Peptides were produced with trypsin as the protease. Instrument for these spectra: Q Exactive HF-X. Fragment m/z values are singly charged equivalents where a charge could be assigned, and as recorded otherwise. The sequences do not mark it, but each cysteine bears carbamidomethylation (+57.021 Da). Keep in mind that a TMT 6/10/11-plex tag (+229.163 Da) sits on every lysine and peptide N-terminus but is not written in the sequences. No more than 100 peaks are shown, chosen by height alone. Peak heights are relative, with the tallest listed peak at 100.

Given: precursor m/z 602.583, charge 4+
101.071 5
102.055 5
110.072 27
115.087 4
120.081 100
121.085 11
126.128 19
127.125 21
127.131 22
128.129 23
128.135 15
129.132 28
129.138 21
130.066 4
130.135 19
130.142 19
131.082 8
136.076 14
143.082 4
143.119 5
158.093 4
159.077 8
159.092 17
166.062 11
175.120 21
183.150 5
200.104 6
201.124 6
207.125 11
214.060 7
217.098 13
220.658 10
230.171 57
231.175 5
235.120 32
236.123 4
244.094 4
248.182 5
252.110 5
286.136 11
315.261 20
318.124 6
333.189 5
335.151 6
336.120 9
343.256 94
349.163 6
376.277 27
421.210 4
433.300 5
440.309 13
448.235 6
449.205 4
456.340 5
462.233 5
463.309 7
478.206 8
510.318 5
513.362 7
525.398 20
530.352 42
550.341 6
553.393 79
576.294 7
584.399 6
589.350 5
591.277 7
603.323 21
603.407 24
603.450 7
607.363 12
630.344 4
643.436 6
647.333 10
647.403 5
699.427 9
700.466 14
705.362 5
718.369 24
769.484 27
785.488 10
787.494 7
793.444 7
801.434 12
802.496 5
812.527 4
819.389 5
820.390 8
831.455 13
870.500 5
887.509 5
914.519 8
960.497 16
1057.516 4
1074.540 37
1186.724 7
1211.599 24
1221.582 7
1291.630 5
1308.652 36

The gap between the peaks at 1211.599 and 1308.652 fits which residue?
The distance between the peaks is 97.053, which fits the residue mass of proline (P), 97.053.

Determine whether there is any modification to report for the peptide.
No, nothing to report.

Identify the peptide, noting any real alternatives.
* IPIFSAAGLPHNEIAAQICR (confidence 0.99)

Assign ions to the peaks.
175.120 [y1] | 335.151 [y2] | 448.235 [y3] | 576.294 [y4] | 647.333 [y5] | 718.369 [y6] | 831.455 [y7] | 960.497 [y8] | 1074.540 [y9] | 1211.599 [y10] | 1308.652 [y11] | 343.256 [b1] | 440.309 [b2] | 553.393 [b3] | 700.466 [b4] | 787.494 [b5] | 158.093 [y1-17] | 318.124 [y2-17] | 1057.516 [y9-17] | 1291.630 [y11-17] | 769.484 [b5-18] | 315.261 [a1] | 525.398 [a3] | 115.087 [internal-AA-28] | 131.082 [internal-SA-28] | 143.082 [internal-AA] | 159.077 [internal-SA] | 200.104 [internal-AQ] | 207.125 [internal-PH-28] | 235.120 [internal-PH] | 244.094 [internal-NE] | 252.110 [internal-HN] | 349.163 [internal-PHN] | 478.206 [internal-PHNE] | 101.071 [immonium Q] | 102.055 [immonium E] | 110.072 [immonium H] | 120.081 [immonium F] | 230.171 [whole tag] | 126.128 [reporter] | 127.125 [reporter] | 127.131 [reporter] | 128.129 [reporter] | 128.135 [reporter] | 129.132 [reporter] | 129.138 [reporter] | 130.135 [reporter] | 130.142 [reporter] | 121.085 [immonium F isotope] | 231.175 [whole tag isotope] | 236.123 [internal-PH isotope]

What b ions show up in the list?
b1, b2, b3, b4 and b5.

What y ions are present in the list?
y1, y2, y3, y4, y5, y6, y7, y8, y9, y10 and y11.